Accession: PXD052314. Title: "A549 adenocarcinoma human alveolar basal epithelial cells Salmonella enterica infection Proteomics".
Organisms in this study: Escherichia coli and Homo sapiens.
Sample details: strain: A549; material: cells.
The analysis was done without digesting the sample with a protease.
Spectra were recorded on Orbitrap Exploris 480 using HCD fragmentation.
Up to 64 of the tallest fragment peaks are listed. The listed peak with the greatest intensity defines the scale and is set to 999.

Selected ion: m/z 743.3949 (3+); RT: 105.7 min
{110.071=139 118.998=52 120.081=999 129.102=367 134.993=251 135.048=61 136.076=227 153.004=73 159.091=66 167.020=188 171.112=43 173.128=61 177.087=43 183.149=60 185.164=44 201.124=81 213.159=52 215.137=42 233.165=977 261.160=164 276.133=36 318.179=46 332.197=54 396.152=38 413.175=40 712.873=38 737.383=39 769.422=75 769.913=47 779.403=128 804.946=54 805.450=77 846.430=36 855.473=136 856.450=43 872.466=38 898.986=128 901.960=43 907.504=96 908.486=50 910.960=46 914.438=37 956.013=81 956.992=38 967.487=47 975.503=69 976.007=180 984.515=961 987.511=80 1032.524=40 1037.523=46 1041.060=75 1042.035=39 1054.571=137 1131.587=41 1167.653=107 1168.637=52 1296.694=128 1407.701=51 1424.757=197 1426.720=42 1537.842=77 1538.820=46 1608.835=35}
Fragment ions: 779.40 -> y(6), 907.50 -> y(7) +K, 1054.57 -> y(8) +F, 1167.65 -> y(9) +L, 1296.69 -> y(10) +E, 1424.76 -> y(11) +Q, 712.87 -> y(11)^2, 1537.84 -> y(12) +I, 769.42 -> y(12)^2, 804.95 -> y(13)^2 +A, 855.47 -> y(14)^2 +T, 898.99 -> y(15)^2 +S, 956.01 -> y(16)^2 +N, 984.52 -> y(17)^2 +G, 1041.06 -> y(18)^2 +I, 261.16 -> b(2) +FI, 318.18 -> b(3) +G, 276.13 -> y(2)-18, 975.50 -> y(17)-18^2, 976.01 -> y(17)-17^2, 233.17 -> a(2), 737.38 -> precursor-18^3, 171.11 -> int(IG), 173.13 -> int(IS-28), 201.12 -> int(IS), 120.08 -> imm(F), 805.45 -> y(13)^2 iso1
ID: FIGNSTAIQELFKRISEQF [99%]
Calculated mass: 2227.1637 Da; Precursor mass error: -0.4 ppm; Explained intensity: 66%; Cleavages seen: 13 of 18; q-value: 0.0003; Order not shown by the fragments: R14-F19